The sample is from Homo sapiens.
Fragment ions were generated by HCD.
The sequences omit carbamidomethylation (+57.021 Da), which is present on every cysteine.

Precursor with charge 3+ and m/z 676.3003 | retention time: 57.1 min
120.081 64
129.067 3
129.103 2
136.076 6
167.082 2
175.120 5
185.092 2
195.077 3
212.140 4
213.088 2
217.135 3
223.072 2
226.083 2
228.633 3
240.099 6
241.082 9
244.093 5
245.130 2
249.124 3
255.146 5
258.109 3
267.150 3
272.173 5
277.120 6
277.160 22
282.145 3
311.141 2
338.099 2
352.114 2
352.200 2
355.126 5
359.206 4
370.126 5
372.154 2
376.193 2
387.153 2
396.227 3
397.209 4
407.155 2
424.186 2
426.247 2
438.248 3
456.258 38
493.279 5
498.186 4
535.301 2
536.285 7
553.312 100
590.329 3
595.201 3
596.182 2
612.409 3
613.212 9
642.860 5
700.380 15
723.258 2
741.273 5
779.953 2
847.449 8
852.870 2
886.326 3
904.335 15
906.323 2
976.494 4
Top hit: (pyro)-QEEQDQYFEFFPPSPR (0.99)
Modifications: cyclisation to pyroglutamate on the N-terminus
Elemental formula: C94H123N21O30
Precursor mass error: +2.3 ppm
Matched intensity: 87%
Bonds covered: 14 of 15
Source protein: Beta-1,4-glucuronyltransferase 1 (B4GAT1, O43505)
Observed mass: 2025.879 Da
Residues whose order the peaks leave open: Q1-E2
Peak annotations:
120.081 64 imm(F)
129.067 3 ?
129.103 2 ?
136.076 6 imm(Y)
167.082 2 int(PS-H2O)
175.120 5 y1
185.092 2 int(PS)
195.077 3 ?
212.140 4 ?
213.088 2 a2
217.135 3 int(FP-CO)
223.072 2 b2-H2O
226.083 2 ?
228.633 3 y4^2
240.099 6 int(EQ-H2O)
241.082 9 b2
244.093 5 int(QD)
245.130 2 int(FP)
249.124 3 int(FE-CO)
255.146 5 y2-NH3
258.109 3 int(EQ)
267.150 3 ?
272.173 5 y2
277.120 6 int(FE)
277.160 22 y5^2
282.145 3 int(PPS)
311.141 2 int(YF)
338.099 2 ?
352.114 2 b3-H2O
352.200 2 ?
355.126 5 ?
359.206 4 y3
370.126 5 b3
372.154 2 int(QDQ)
376.193 2 ?
387.153 2 int(EEQ)
396.227 3 ?
397.209 4 ?
407.155 2 int(DQY)
424.186 2 int(FEF)
426.247 2 ?
438.248 3 y4-H2O
456.258 38 y4
493.279 5 ?
498.186 4 b4
535.301 2 y5-H2O
536.285 7 y5-NH3
553.312 100 y5
590.329 3 ?
595.201 3 b5-H2O
596.182 2 b5-NH3
612.409 3 ?
613.212 9 b5
642.860 5 ?
700.380 15 y6
723.258 2 b6-H2O
741.273 5 b6
779.953 2 ?
847.449 8 y7
852.870 2 ?
886.326 3 b7-H2O
904.335 15 b7
906.323 2 ?
976.494 4 y8